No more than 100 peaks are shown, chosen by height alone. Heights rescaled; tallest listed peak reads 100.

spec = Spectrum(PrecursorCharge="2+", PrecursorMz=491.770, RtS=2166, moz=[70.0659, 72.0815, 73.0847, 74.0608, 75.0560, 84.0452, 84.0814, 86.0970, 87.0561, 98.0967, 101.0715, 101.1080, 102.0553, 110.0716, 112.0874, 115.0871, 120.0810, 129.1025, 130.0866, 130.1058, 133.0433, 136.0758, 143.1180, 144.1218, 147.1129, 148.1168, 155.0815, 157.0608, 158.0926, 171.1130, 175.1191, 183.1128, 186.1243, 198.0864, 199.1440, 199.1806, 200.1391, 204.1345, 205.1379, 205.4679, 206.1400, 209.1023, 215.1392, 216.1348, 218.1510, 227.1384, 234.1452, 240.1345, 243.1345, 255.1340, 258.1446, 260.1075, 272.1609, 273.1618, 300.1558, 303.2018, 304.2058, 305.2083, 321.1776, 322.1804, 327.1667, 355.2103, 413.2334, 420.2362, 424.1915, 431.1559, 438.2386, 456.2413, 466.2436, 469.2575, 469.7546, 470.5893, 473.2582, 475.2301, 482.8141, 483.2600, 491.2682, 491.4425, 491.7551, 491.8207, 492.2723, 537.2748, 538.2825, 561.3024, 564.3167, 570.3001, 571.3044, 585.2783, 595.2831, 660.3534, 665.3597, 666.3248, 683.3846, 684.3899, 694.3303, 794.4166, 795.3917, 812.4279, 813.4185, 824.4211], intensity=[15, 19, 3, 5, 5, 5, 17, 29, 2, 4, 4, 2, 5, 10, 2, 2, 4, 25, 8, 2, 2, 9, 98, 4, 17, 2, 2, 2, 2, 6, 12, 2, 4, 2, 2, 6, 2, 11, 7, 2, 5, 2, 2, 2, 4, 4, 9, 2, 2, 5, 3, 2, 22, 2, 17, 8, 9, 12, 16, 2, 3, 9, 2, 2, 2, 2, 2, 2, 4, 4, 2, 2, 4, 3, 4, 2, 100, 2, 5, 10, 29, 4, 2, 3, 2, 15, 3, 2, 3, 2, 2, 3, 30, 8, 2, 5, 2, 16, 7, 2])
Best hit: [+57.0215]-IEISQHAK [85%] / anything else [15%]
Modifications: carbamidomethylation on the N-terminus; Molecular formula: C42H71N13O14; Calculated mass: 981.5243 Da; Cleavages seen: 6 of 7; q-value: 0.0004; Precursor neutral mass: 981.525 Da
Explained peaks:
ion	m/z
a1	143.1180
y6	683.3846
L/I immonium	86.0970
y1-H2O	129.1025
a2	272.1609
K-NH3 immonium	84.0814
y1	147.1129
b2	300.1558
y7	812.4279
y5	570.3001
H immonium	110.0716
y3	355.2103
y6 M+1	684.3899
y1-NH3	130.0866
b1	171.1130
y7-H2O	794.4166
E-H2O immonium	84.0452
E immonium	102.0553
a1 M+1	144.1218
Q immonium	101.0715
y4-NH3	466.2436
y2	218.1510
y5 M+1	571.3044
int. EI	243.1345
y1 M+1	148.1168
int. EI-CO	215.1392
int. HA	209.1023
int. SQHA	424.1915
y1-H2O M+1	130.1058
y2-H2O	200.1391
K immonium	101.1080
a2 M+1	273.1618

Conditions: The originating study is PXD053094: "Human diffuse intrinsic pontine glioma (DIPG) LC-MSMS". Derived from Homo sapiens. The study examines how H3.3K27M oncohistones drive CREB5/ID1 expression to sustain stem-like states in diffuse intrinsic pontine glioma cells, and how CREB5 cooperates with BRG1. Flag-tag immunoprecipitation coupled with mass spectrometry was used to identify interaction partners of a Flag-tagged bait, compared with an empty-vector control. Experimental condition: material: anti-Flag immunoprecipitate from whole-cell lysate; extract: Flag affinity pull-down, SDS-PAGE gel bands. Peptides were produced with trypsin as the protease. The instrument in this experiment was Q Exactive HF; ions were fragmented by HCD.